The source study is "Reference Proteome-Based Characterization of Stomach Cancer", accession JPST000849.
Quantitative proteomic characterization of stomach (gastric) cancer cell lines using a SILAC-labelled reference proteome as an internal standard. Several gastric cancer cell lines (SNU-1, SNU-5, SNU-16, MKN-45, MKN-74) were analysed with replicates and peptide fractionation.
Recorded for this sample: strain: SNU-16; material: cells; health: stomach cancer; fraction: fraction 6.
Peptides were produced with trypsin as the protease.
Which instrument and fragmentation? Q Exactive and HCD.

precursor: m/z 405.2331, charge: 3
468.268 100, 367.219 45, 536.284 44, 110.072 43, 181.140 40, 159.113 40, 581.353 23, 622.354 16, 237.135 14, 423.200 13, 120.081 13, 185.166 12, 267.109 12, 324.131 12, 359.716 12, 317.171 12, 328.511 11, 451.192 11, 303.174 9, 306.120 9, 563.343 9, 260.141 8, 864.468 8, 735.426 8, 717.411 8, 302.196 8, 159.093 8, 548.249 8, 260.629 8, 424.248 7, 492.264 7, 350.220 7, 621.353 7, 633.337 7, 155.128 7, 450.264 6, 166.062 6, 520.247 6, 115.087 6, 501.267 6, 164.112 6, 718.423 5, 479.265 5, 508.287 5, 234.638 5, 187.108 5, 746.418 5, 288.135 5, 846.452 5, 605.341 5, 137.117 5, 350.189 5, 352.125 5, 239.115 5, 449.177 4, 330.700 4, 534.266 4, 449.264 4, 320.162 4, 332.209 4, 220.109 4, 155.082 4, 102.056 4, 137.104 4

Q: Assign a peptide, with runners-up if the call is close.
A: LVHEGPLTWR(+6)
Posterior probability: 99%
Alternatives: none

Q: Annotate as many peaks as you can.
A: y1 181.14, y2 367.22, y3 468.27, y3++ 234.64, y4 581.35, y6 735.43, y7 864.47, y8++ 501.27, b3 350.22, b4 479.27, b5 536.28, b6 633.34, b6++ 317.17, b7 746.42, y1-NH3 164.11, y2-NH3 350.19, y4-H2O 563.34, y5-H2O++ 330.70, y6-H2O 717.41, y7-H2O 846.45, y8-H2O++ 492.26, b3-H2O 332.21, a2 185.17, a5 508.29, a6 605.34, a7 718.42, int. GP 155.08, int. VH 237.14, int. HE-CO 239.12, int. TW-CO 260.14, int. HE 267.11, int. TW 288.14, int. HEG-H2O 306.12, int. HEG 324.13, int. VHEG 423.20, Imm-E 102.06, Imm-H 110.07, Imm-W 159.09

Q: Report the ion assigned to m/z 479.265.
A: The ion b4 gives the peak at m/z 479.265; it corresponds to the first 4 residues (LVHE), charge 1+.

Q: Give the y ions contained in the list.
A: y1, y2, y3, y4, y6, y7 and y8.

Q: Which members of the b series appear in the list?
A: b3, b4, b5, b6 and b7.

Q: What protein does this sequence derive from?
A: Rho guanine nucleotide exchange factor 1 (ARHGEF1, Q92888), residues 648 to 657.